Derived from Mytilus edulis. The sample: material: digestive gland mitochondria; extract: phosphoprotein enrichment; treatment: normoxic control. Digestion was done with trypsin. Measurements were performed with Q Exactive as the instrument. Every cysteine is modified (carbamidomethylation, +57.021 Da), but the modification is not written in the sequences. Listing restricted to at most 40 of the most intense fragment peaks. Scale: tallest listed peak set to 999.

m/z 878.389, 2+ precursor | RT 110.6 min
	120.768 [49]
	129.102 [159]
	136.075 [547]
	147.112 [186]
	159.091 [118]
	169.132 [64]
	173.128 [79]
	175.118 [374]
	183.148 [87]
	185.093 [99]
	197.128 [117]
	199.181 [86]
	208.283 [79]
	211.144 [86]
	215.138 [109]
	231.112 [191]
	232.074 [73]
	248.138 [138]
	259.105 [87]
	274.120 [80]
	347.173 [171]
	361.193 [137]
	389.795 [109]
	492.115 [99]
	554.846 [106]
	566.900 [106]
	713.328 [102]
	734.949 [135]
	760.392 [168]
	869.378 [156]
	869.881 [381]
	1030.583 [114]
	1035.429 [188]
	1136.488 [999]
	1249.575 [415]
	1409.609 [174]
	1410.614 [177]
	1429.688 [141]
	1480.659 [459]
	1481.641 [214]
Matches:
  QFACITCDNVWWR	confident, 99%
Mods: only the fixed ones | Elemental formula: C78H110N22O21S2 | Theoretical neutral mass: 1754.7657 Da | Share of listed intensity explained: 61% | Bond coverage: 8 of 12 | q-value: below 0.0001 | Organism: Mytilus edulis | Measured neutral mass: 1754.763 Da | Residues whose order the peaks leave open: Q1-F2, C7-D8, N9-W11
Fragment matches:
	120.768 [49] <unknown>
	129.102 [159] <unknown>
	136.075 [547] <unknown>
	147.112 [186] <unknown>
	159.091 [118] <W immonium>
	169.132 [64] <unknown>
	173.128 [79] <unknown>
	175.118 [374] <y1>
	183.148 [87] <unknown>
	185.093 [99] <unknown>
	197.128 [117] <IT-H2O internal>
	199.181 [86] <unknown>
	208.283 [79] <unknown>
	211.144 [86] <unknown>
	215.138 [109] <IT internal>
	231.112 [191] <unknown>
	232.074 [73] <AC internal>
	248.138 [138] <a2>
	259.105 [87] <b2-NH3>
	274.120 [80] <CI internal>
	347.173 [171] <b3>
	361.193 [137] <y2>
	389.795 [109] <unknown>
	492.115 [99] <unknown>
	554.846 [106] <unknown>
	566.900 [106] <unknown>
	713.328 [102] <unknown>
	734.949 [135] <unknown>
	760.392 [168] <y5>
	869.378 [156] <parent-H2O^2>
	869.881 [381] <parent-NH3^2>
	1030.583 [114] <unknown>
	1035.429 [188] <y7>
	1136.488 [999] <y8>
	1249.575 [415] <y9>
	1409.609 [174] <y10>
	1410.614 [177] <y10+i>
	1429.688 [141] <unknown>
	1480.659 [459] <y11>
	1481.641 [214] <unknown>